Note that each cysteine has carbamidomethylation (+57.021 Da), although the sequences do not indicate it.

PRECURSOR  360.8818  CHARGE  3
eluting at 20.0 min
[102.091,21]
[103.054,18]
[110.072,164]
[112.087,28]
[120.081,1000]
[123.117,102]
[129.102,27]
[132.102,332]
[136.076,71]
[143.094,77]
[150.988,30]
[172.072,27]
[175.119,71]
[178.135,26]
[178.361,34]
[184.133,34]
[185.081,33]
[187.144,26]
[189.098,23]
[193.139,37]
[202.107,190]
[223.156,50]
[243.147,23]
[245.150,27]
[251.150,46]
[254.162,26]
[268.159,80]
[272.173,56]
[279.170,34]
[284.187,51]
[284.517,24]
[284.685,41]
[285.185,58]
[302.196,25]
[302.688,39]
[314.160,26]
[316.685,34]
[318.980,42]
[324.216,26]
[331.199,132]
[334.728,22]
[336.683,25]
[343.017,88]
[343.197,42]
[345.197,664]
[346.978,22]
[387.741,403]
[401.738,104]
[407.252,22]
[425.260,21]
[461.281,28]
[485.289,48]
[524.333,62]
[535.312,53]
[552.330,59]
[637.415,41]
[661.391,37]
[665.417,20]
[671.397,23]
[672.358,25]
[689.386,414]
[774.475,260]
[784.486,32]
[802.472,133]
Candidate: HLRQPGIFL
P(correct): 99%
Monoisotopic mass: 1079.6240 Da | Error: -0.4 ppm | Intensity explained: 60% | Cleavages seen: 7 of 8 | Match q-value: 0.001 | Protein match: PIK3R3 upstream open reading frame protein (P3R3URF, A0A087WWA1) | Precursor neutral mass: 1079.624 Da | Residues whose order the peaks leave open: H1-L2
Interpreted peaks: imm(H) (110.072), imm(R-NH3) (112.087), imm(F) (120.081), y1 (132.102), a2 (223.156), b2 (251.150), b4^2 (268.159), y2 (279.170), b5^2 (316.685), b6-NH3^2 (336.683), b6^2 (345.197), b7^2 (401.738), b3 (407.252), b4 (535.312), a6 (661.391), b6-NH3 (672.358), b6 (689.386), a7 (774.475), b7 (802.472)

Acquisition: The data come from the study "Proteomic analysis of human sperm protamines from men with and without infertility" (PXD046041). Organism: Homo sapiens. The study assesses protamine isoforms and post-translational modifications in human sperm to find how they differ in infertile men with reduced sperm motility or low sperm count. Sperm from fertile normozoospermic men, infertile asthenozoospermic men and infertile oligoasthenoteratozoospermic men were analysed by top-down and bottom-up LC-MS. These bottom-up runs digest gel-isolated protamine bands with trypsin, chymotrypsin or elastase. Sample conditions: material: sperm; extract: acid-extracted protamines, gel bands of protamine 1 and 2. The protease used was trypsin. The measurements were made on Orbitrap Fusion Lumos.